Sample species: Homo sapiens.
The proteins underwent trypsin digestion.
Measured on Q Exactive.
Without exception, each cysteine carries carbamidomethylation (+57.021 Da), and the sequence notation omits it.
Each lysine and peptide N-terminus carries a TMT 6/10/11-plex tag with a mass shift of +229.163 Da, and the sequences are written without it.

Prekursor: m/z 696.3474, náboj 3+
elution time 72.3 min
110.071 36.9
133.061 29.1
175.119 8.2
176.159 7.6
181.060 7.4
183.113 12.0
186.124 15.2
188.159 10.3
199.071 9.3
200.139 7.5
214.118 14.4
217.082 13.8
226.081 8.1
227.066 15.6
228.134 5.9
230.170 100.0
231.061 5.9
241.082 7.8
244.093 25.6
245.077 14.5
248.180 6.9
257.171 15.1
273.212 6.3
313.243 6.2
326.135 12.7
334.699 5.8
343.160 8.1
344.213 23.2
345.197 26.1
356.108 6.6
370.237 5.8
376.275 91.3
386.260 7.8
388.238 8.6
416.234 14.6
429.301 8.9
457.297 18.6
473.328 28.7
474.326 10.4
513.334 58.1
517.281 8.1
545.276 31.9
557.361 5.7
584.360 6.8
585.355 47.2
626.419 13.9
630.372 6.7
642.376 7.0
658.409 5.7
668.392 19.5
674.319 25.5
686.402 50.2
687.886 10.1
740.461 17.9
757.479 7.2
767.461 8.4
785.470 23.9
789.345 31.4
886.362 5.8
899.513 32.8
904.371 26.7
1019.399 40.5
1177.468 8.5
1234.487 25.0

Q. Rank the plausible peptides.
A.
#1 DAEEDDDTGGINLHK, secure, 99%

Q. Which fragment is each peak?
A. 110.07 is imm H | 199.07 is internal-DT-H2O | 200.14 is internal-IN-CO | 217.08 is internal-DT | 227.07 is internal-ED-H2O | 228.13 is internal-IN | 230.17 is whole tag | 231.06 is internal-DD | 245.08 is internal-ED | 257.17 is y2++ | 345.20 is b1 | 376.28 is y1 | 388.24 is a2 | 416.23 is b2 | 513.33 is y2 | 517.28 is a3 | 545.28 is b3 | 626.42 is y3 | 674.32 is b4 | 740.46 is y4 | 789.35 is b5 | 886.36 is b6-H2O | 904.37 is b6 | 1019.40 is b7 | 1177.47 is b9 | 1234.49 is b10